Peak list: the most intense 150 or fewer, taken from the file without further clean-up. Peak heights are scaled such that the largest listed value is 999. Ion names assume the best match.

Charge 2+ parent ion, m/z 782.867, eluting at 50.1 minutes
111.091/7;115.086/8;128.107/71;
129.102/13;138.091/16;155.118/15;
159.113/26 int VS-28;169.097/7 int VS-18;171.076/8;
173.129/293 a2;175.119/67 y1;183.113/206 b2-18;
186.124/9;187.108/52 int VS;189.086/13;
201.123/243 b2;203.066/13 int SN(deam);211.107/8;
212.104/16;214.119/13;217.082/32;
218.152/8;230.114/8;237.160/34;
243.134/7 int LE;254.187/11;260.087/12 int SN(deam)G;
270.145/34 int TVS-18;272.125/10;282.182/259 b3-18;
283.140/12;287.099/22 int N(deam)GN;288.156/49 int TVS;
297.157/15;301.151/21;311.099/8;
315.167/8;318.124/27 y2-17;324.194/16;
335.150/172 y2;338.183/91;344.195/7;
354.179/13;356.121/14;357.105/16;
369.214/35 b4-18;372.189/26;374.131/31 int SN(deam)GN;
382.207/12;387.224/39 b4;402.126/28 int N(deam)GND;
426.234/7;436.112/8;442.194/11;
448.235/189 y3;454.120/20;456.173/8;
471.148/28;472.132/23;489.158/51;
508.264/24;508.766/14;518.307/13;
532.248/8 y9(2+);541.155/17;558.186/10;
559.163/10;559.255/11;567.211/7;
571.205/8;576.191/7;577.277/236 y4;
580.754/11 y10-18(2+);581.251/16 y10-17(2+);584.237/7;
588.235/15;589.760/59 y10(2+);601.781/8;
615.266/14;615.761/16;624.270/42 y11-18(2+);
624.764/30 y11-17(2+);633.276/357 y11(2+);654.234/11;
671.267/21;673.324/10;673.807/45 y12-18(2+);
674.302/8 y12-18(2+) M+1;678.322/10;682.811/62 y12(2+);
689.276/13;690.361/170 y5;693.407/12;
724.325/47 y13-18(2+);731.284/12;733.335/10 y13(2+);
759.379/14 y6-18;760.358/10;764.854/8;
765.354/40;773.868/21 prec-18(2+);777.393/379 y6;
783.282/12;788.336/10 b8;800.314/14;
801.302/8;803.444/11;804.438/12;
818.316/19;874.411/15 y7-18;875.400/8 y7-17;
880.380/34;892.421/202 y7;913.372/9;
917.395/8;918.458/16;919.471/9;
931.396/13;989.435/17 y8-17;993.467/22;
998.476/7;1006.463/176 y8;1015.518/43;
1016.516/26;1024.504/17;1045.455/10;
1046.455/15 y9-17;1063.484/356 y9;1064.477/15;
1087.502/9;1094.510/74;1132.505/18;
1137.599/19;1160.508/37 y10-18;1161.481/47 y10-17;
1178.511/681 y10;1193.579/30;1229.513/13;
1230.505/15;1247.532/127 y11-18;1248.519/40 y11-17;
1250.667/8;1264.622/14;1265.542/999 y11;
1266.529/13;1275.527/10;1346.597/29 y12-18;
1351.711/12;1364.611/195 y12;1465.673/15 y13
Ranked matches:
  VTVSN(deam)GNDSLEIC(cam)R	firm
Calculated monoisotopic mass: 1563.7199 Da
Share of listed intensity explained: 80%
Bonds covered: 13 of 13
Species: Pisum sativum
Order taken from the database: none

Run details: Organism of origin: Lathyrus oleraceus. Recorded for this sample: material: chloroplast membrane fraction; extract: sucrose gradient membrane fraction, in-gel tryptic digest. The digesting enzyme was trypsin. Spectrometer: Orbitrap Eclipse.